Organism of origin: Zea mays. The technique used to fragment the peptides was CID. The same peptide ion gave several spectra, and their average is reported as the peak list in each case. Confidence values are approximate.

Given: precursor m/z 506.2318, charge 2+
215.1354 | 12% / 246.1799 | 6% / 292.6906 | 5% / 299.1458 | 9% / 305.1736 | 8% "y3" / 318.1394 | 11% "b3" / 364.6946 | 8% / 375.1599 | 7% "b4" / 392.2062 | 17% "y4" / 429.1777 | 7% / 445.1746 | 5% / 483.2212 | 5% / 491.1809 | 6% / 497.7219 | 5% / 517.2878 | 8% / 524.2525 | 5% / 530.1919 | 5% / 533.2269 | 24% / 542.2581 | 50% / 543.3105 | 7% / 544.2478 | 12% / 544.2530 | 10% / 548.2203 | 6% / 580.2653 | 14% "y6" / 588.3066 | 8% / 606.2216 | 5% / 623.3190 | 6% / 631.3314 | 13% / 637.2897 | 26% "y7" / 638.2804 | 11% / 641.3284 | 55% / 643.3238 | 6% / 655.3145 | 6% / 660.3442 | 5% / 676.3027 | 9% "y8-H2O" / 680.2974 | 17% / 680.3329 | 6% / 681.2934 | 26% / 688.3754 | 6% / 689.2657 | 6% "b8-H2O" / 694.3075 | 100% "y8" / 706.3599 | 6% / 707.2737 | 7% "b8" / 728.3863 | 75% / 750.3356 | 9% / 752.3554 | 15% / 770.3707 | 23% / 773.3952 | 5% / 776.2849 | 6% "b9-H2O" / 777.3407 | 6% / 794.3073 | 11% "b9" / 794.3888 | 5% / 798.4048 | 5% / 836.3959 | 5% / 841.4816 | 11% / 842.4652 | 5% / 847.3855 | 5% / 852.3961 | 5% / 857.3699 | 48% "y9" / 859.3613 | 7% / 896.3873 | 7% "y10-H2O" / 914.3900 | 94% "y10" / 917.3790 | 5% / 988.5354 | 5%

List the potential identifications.
- PGYGGGMSSAK 99%

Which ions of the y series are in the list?
y3, y4, y6, y7, y8, y9 and y10.

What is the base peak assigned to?
m/z: 694.3075 | Ion: y8 | Description: the last 8 residues (GGGMSSAK), charge 1+

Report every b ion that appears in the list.
b3, b4, b8 and b9.